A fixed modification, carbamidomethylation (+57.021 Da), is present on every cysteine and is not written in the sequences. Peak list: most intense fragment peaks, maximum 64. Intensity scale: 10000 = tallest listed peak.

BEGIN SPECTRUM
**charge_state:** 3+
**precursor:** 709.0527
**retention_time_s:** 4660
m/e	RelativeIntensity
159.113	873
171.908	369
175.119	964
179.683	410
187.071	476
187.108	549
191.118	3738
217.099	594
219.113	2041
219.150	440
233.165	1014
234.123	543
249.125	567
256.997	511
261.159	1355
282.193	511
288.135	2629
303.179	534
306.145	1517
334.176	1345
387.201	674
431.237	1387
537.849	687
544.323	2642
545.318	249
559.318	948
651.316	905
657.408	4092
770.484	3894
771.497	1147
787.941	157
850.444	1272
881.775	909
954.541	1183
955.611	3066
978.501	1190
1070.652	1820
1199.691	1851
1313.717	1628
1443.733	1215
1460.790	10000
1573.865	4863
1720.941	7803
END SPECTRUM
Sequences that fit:
1) AFSVFLFNEDGKLLLQQR	0.99
PTMs: none
Formula: C99H153N25O27
Monoisotopic mass: 2124.1368 Da
Precursor mass error: -0.2 ppm
Intensity explained: 81%
Cleavages seen: 15 of 17
Source protein: Isopentenyl-diphosphate delta-isomerase (IDI1, A0A1D8PLI2)
Residues: 94-111
Species: Candida albicans
Observed mass: 2124.136 Da
Peak assignments: 1460.79 is y12, 1720.94 is y14, 1573.87 is y13, 657.41 is y5, 770.48 is y6, 191.12 is a2, 955.61 is y8, 544.32 is y4, 288.14 is b3-H2O, 219.11 is b2, 1199.69 is y10, 1070.65 is y9, 1313.72 is y11, 306.15 is b3, 431.24 is y3, 261.16 is internal FL, 334.18 is internal FSV, 233.17 is internal FL-CO, 175.12 is y1, 159.11 is internal SV-CO, 387.20 is b4-H2O, 187.11 is internal SV, 303.18 is y2

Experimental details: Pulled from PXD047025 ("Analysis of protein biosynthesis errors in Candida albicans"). The specimen is from Candida albicans. Recorded for this sample: strain: T0; genotype: wild type; material: cells; medium: YPD; time: exponential phase (OD 1.0-1.5). Protease for the digest: trypsin. Acquisition instrument: Q Exactive.